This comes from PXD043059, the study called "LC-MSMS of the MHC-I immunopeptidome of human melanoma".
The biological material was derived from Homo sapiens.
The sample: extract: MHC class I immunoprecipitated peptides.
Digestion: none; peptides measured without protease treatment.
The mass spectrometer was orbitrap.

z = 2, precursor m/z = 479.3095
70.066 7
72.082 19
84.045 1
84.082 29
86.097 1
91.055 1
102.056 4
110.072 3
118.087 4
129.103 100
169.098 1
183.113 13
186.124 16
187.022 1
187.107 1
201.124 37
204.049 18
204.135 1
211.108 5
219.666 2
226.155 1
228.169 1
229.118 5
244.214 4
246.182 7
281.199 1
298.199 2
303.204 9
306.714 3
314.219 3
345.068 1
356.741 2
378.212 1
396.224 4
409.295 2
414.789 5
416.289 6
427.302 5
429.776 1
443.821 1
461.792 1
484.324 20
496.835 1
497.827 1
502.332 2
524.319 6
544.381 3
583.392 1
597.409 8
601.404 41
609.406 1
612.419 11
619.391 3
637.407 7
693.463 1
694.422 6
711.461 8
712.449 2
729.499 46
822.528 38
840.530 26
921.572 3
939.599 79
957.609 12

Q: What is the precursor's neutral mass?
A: 956.604 Da, calculated as (m/z − 1.00728) × 2.

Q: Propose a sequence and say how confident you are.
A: EVKGKIGKV, almost certain, 99%

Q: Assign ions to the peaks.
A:
72.082 → imm(V)
84.045 → imm(E-H2O)
84.082 → imm(K-NH3)
86.097 → imm(L/I)
102.056 → a1
118.087 → y1
186.124 → int. KG
201.124 → a2
211.108 → b2-H2O
229.118 → b2
246.182 → y2
303.204 → y3
314.219 → int. KGK
356.741 → y7-NH3²⁺
396.224 → b4-H2O
414.789 → y8²⁺
416.289 → y4
427.302 → int. KGKI
524.319 → b5-H2O
544.381 → y5
601.404 → y6
637.407 → b6-H2O
694.422 → b7-H2O
729.499 → y7
822.528 → b8-H2O
840.530 → b8
957.609 → precursor

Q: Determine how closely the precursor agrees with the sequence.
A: By calculation the m/z is 479.3082, which means an error of +2.7 ppm.

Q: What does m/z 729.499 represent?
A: m/z 729.499 = y7; the last 7 residues (KGKIGKV), charge 1+.

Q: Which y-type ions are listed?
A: y1, y2, y3, y4, y5, y6, y7 and y8.